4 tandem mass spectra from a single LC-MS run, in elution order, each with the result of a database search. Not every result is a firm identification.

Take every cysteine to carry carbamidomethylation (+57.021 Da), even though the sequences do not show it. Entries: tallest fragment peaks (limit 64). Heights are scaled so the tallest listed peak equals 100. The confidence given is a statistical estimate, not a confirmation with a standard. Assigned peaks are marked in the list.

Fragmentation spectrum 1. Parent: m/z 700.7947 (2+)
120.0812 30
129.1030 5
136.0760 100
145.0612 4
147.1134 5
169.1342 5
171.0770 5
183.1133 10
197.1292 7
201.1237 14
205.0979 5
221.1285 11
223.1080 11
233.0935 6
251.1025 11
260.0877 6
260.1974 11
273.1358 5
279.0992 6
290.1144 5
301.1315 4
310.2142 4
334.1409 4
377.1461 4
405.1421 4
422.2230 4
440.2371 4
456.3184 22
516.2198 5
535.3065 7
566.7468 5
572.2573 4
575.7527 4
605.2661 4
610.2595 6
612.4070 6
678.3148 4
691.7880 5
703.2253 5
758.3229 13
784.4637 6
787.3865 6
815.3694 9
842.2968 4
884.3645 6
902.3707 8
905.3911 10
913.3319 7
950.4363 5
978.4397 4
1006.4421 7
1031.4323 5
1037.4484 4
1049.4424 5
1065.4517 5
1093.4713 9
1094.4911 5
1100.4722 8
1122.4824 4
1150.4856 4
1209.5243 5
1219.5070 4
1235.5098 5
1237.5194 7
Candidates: no confident match

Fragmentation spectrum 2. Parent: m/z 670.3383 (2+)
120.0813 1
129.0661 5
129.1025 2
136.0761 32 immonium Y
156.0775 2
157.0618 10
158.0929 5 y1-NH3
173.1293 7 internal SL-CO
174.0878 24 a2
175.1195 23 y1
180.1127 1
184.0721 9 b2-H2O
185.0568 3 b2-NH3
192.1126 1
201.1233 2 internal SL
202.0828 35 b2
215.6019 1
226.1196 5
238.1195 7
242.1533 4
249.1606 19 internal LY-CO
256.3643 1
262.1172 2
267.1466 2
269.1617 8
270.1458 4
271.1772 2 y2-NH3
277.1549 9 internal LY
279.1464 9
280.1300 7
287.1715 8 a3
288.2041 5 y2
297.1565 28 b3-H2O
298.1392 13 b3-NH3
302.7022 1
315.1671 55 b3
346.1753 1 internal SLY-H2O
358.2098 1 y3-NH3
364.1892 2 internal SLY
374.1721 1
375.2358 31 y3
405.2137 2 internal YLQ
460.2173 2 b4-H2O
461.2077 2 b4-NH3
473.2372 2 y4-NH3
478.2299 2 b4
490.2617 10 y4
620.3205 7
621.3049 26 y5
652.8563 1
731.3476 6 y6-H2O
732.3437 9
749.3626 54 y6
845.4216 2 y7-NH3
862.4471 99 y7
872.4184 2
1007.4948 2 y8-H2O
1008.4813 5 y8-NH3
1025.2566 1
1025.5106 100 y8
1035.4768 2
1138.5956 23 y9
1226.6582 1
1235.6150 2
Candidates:
1. NSLYLQMN[+0.9840]SLR	near certain
Share of listed intensity explained: 87%
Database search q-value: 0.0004
Order taken from the database: N1-S2

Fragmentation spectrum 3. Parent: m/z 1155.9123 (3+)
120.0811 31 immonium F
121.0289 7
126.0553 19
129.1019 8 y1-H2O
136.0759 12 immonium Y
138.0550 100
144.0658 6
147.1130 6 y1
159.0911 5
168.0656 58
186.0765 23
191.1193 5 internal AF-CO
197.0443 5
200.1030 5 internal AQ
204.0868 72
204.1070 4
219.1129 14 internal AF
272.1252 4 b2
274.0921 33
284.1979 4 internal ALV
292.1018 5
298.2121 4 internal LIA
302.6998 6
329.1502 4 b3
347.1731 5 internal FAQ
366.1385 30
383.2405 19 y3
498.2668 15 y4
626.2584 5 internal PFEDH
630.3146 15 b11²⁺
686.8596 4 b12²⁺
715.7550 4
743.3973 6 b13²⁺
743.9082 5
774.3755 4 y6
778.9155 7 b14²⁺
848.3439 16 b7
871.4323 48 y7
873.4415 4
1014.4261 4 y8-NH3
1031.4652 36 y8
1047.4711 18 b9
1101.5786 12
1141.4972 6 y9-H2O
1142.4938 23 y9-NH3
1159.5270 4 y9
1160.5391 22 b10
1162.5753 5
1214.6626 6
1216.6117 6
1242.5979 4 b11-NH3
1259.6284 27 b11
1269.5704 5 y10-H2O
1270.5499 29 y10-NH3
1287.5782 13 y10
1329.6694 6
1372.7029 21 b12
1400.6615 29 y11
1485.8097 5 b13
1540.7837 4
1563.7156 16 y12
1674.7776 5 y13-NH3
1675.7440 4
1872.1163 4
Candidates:
1. [+43.0058]-DLGEENFKALVLIAFAQYLQQCPFEDHVK	long shot

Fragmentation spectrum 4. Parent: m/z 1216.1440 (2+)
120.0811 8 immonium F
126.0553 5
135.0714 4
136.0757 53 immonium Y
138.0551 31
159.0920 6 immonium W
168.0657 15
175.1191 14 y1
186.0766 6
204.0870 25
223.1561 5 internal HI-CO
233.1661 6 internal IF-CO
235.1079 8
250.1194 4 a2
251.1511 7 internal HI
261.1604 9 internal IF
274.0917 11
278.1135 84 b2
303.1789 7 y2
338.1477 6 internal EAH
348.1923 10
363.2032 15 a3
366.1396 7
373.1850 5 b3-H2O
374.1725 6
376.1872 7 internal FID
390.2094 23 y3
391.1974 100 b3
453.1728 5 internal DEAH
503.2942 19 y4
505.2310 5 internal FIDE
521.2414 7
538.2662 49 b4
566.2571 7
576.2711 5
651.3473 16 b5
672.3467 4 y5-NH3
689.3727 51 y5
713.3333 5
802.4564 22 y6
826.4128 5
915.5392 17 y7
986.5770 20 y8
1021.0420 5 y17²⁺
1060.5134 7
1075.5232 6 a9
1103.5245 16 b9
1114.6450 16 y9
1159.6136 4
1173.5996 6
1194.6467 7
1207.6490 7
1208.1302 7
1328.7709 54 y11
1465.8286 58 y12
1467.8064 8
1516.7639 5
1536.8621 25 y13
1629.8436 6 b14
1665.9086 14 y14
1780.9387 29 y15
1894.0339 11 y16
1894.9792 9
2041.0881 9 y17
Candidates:
1. [+43.0058]-AYIFIDEAHITQALIWLSQR	very likely
Share of listed intensity explained: 79%
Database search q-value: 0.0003
From protein: Alpha-2-macroglobulin (A2M, P01023)
Order taken from the database: A1-Y2, I10-T11

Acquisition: The sample was obtained from Homo sapiens. Sample details: material: serum; clinical group: HLA-conferred type 1 diabetes risk. Proteins were digested with trypsin. MS2 spectra: HCD, acquired on Q Exactive HF.